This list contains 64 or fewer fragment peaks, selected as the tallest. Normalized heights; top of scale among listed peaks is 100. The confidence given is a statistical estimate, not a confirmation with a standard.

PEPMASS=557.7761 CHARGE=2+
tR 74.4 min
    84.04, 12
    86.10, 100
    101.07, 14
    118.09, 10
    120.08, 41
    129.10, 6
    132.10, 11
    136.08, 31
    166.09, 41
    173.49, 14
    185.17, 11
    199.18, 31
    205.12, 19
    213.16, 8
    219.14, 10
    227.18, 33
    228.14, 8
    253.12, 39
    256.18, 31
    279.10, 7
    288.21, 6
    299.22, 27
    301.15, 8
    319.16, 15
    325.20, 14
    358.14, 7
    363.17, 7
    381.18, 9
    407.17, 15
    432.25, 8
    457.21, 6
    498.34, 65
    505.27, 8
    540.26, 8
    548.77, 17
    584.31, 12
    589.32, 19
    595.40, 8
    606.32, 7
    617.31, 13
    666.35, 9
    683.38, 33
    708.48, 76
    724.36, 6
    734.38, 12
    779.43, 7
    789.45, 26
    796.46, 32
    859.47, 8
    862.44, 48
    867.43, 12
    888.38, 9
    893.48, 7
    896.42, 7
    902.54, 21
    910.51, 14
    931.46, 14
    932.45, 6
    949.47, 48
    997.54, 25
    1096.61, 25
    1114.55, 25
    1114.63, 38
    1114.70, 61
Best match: LLYDTQQSF, 0.99
PTMs: none | Chemical formula: C51H75N11O17 | Calculated mass: 1113.5342 Da | Matched intensity: 42% | Cleavages seen: 6 of 8 | Protein match: Chromatin assembly factor 1 subunit B (CHAF1B, Q13112) | Position in protein: 328-336 | Protein's organism: Homo sapiens
Matched peaks: 86.10 = immonium L/I, 862.44 = b7, 949.47 = b8, 120.08 = immonium F, 166.09 = y1, 253.12 = y2, 227.18 = b2, 136.08 = immonium Y, 199.18 = a2, 1114.55 = parent, 548.77 = parent-H2O++, 101.07 = immonium Q, 931.46 = b8-H2O, 84.04 = immonium Q-NH3, 734.38 = b6, 888.38 = y7, 381.18 = y3, 505.27 = b4, 606.32 = b5, 363.17 = y3-H2O, 932.45 = b8-NH3

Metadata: Origin (species): Homo sapiens. Digestion enzyme: none used. The spectra were recorded on Orbitrap Fusion.